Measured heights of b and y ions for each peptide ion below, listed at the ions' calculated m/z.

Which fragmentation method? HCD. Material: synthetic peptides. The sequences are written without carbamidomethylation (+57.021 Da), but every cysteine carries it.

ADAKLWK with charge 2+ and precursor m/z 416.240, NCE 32
147.113/1000 <y1>
187.071/317 <b2>
258.108/26 <b3>
287.689/83 <y4^2>
323.208/471 <y5^2>
333.192/440 <y2>
380.721/295 <y6^2>
386.203/54 <b4>
446.276/494 <y3>
499.287/198 <b5>
574.371/182 <y4>
645.408/287 <y5>
760.435/164 <y6>

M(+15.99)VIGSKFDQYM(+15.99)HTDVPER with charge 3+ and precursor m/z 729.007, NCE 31
175.119/427 <y1>
247.111/725 <b2>
360.195/475 <b3>
401.214/711 <y3>
427.212/250 <y7^2>
500.283/1000 <y4>
500.729/100 <y8^2>
582.261/80 <y9^2>
615.310/396 <y5>
646.290/97 <y10^2>
703.804/76 <y11^2>
716.357/572 <y6>
735.331/47 <b12^2>
777.338/172 <y12^2>
841.386/122 <y13^2>
843.369/65 <b14^2>
853.416/591 <y7>
884.902/119 <y14^2>
892.903/45 <b15^2>
894.439/106 <b8>
913.412/707 <y15^2>
969.954/629 <y16^2>
1000.452/103 <y8>
1019.489/57 <y17^2>
1022.498/95 <b9>
1163.515/64 <y9>
1291.574/76 <y10>
1406.600/61 <y11>

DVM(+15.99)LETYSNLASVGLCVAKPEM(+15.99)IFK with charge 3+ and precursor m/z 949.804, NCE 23
147.113/39 <y1>
215.103/88 <b2>
294.181/36 <y2>
362.138/1000 <b3>
475.222/285 <b4>
604.265/252 <b5>
704.870/85 <y12^2>
705.312/139 <b6>
780.396/137 <y6>
797.920/72 <y14^2>
833.439/158 <y15^2>
868.376/59 <b7>
889.981/68 <y16^2>
908.491/45 <y7>
947.002/120 <y17^2>
955.408/40 <b8>
979.528/40 <y8>
990.518/428 <y18^2>
1072.050/371 <y19^2>
1122.574/447 <y20^2>
1187.095/243 <y21^2>
1238.627/42 <y10>
1243.637/240 <y22^2>
1408.733/91 <y12>

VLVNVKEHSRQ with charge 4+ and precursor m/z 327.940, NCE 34
147.076/72 <y1>
213.160/127 <b2>
264.138/126 <y4^2>
303.178/80 <y2>
307.184/17 <b8^3>
333.177/11 <y8^3>
390.210/388 <y3>
392.707/508 <y6^2>
442.241/220 <y7^2>
499.262/242 <y8^2>
527.268/975 <y4>
548.797/88 <y9^2>
656.311/1000 <y5>
784.406/735 <y6>
883.474/97 <y7>
997.517/19 <y8>

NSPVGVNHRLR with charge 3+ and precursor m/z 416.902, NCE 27
175.119/26 <y1>
202.082/78 <b2>
288.203/8 <y2>
291.185/5 <y4^2>
299.135/5 <b3>
348.207/16 <y5^2>
397.741/23 <y6^2>
426.252/490 <y7^2>
444.304/3 <y3>
475.786/391 <y8^2>
524.312/1000 <y9^2>
567.828/56 <y10^2>
581.363/4 <y4>
695.406/8 <y5>
794.474/3 <y6>
851.496/10 <y7>
950.564/3 <y8>

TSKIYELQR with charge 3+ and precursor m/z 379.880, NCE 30
175.119/658 <y1>
303.178/663 <y2>
317.182/129 <b3>
416.262/1000 <y3>
430.266/220 <b4>
518.793/417 <y8^2>
545.304/555 <y4>
593.329/98 <b5>
708.367/780 <y5>
722.372/198 <b6>
821.452/624 <y6>

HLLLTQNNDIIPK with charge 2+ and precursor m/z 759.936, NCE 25
147.113/26 <y1>
244.166/1000 <y2>
251.150/521 <b2>
357.250/96 <y3>
364.234/159 <b3>
470.334/70 <y4>
477.318/154 <b4>
525.272/110 <b9^2>
578.366/64 <b5>
581.814/41 <b10^2>
691.406/22 <y12^2>
706.425/16 <b6>
813.446/39 <y7>
820.468/43 <b7>
941.505/73 <y8>
1042.553/231 <y9>
1049.537/190 <b9>
1155.637/258 <y10>
1162.621/273 <b10>
1268.721/539 <y11>
1275.706/931 <b11>
1381.805/43 <y12>

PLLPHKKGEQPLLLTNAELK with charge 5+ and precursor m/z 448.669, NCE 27
147.113/148 <y1>
211.144/336 <b2>
230.642/20 <y4^2>
260.197/299 <y2>
279.674/24 <b5^2>
287.663/28 <y5^2>
324.228/172 <b3>
338.187/67 <y6^2>
376.889/108 <b10^3>
389.239/112 <y3>
409.240/489 <b11^3>
446.935/878 <b12^3>
460.277/341 <y4>
484.629/1000 <b13^3>
522.324/129 <b14^3>
556.007/52 <b15^3>
564.830/265 <b10^2>
574.320/567 <y5>
613.356/46 <b11^2>
669.898/388 <b12^2>
675.367/308 <y6>
726.440/483 <b13^2>
782.982/58 <b14^2>
788.451/42 <y7>
1128.652/73 <b10>

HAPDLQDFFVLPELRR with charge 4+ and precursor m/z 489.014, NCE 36
175.119/480 <y1>
209.103/987 <b2>
222.656/118 <y3^2>
335.703/615 <y5^2>
392.245/475 <y6^2>
421.183/1000 <b4>
441.780/377 <y7^2>
444.304/97 <y3>
515.314/771 <y8^2>
534.267/446 <b5>
588.848/428 <y9^2>
646.362/501 <y10^2>
662.326/48 <b6>
670.399/580 <y5>
777.353/203 <b7>
783.484/128 <y6>
882.552/33 <y7>

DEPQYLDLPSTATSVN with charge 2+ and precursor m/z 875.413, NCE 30
133.061/505 <y1>
232.129/405 <y2>
245.077/178 <b2>
319.161/84 <y3>
342.130/69 <b3>
420.209/150 <y4>
470.188/253 <b4>
491.246/124 <y5>
592.294/62 <y6>
633.251/387 <b5>
746.336/271 <b6>
776.378/1000 <y8>
861.362/190 <b7>
889.463/165 <y9>
974.447/470 <b8>
1259.579/32 <b11>

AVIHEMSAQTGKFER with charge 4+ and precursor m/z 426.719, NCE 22
171.113/69 <b2>
175.119/8 <y1>
211.132/2 <b4^2>
275.653/2 <b5^2>
312.835/4 <y8^3>
369.201/14 <y6^2>
433.230/17 <y7^2>
451.230/15 <y3>
468.749/29 <y8^2>
474.226/210 <y12^3>
511.921/1000 <y13^3>
512.265/878 <y9^2>
544.944/225 <y14^3>
550.298/4 <b5>
577.785/45 <y10^2>
636.346/13 <y5>
642.306/163 <y11^2>
681.339/3 <b6>
710.836/34 <y12^2>
737.394/16 <y6>
865.453/4 <y7>

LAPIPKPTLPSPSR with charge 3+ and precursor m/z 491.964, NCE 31
175.119/89 <y1>
180.106/23 <y3^2>
185.128/368 <b2>
262.151/10 <y2>
272.148/449 <y5^2>
282.181/48 <b3>
328.690/13 <y6^2>
359.204/236 <y3>
395.265/22 <b4>
409.760/10 <b8^2>
427.740/302 <y8^2>
446.236/166 <y4>
491.788/133 <y9^2>
540.314/842 <y10^2>
543.289/1000 <y5>
596.856/91 <y11^2>
645.382/571 <y12^2>
656.373/63 <y6>
680.901/60 <y13^2>
757.420/47 <y7>
818.513/20 <b8>
854.473/954 <y8>
931.598/27 <b9>
982.568/25 <y9>
1079.621/192 <y10>

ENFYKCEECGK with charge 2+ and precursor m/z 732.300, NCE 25
147.113/140 <y1>
204.134/305 <y2>
244.093/536 <b2>
364.165/533 <y3>
391.161/581 <b3>
455.691/87 <y7^2>
493.208/257 <y4>
537.223/117 <y8^2>
554.225/122 <b4>
610.757/805 <y9^2>
622.250/215 <y5>
667.779/687 <y10^2>
682.320/35 <b5>
782.281/1000 <y6>
842.350/67 <b6>
910.376/748 <y7>
971.393/109 <b7>
1073.439/615 <y8>
1100.435/169 <b8>
1220.507/218 <y9>
1260.466/72 <b9>
1317.487/54 <b10>
1334.550/10 <y10>

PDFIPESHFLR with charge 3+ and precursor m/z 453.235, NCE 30
175.119/66 <y1>
213.087/269 <b2>
286.669/102 <y4^2>
288.203/44 <y2>
330.185/141 <y5^2>
360.155/233 <b3>
394.706/25 <y6^2>
435.271/209 <y3>
443.233/1000 <y7^2>
462.217/9 <b8^2>
473.239/79 <b4>
499.775/70 <y8^2>
570.292/16 <b5>
572.330/93 <y4>
630.822/20 <y10^2>
659.362/250 <y5>
699.335/11 <b6>
786.367/5 <b7>
788.405/121 <y6>
885.458/724 <y7>
998.542/22 <y8>